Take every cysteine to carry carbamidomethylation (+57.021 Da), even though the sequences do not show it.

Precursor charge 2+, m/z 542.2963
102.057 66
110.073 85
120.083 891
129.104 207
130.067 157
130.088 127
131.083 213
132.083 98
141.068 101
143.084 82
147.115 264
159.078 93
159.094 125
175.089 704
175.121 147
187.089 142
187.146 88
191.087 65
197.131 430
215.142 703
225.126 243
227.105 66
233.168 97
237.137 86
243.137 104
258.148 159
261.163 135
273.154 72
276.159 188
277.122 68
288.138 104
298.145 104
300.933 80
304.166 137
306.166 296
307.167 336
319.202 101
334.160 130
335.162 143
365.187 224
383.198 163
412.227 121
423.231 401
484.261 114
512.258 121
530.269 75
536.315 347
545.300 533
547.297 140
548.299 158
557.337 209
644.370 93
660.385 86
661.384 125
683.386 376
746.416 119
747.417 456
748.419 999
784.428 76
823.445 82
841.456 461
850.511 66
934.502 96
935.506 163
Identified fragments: y1 +K (147.115) | y2 +E (276.159) | y3 +F (423.231) | y4 +L (536.315) | y5 +F (683.386) | y6 +T (784.428) | y7 +G (841.456) | b2 +EL (243.137) | y1-H2O (129.104) | y1-NH3 (130.088) | y2-H2O (258.148) | y7-H2O (823.445) | y7-H2O²⁺ (412.227) | b2-H2O (225.126) | b4-H2O (383.198) | b5-H2O (530.269) | a1 (102.057) | a2 (215.142) | immonium F (120.083)
Best candidate: ELGTFLFEK, near certain, 99%
Modifications: none | Calculated monoisotopic mass: 1082.5648 Da | Error: +12.2 ppm | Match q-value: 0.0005 | Precursor neutral mass: 1082.578 Da

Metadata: The sample: material: bacterial cells; medium: meat simulation medium; time: exponential growth phase. Digested with trypsin. Spectra were acquired by HCD fragmentation; the instrument was Q Exactive HF-X.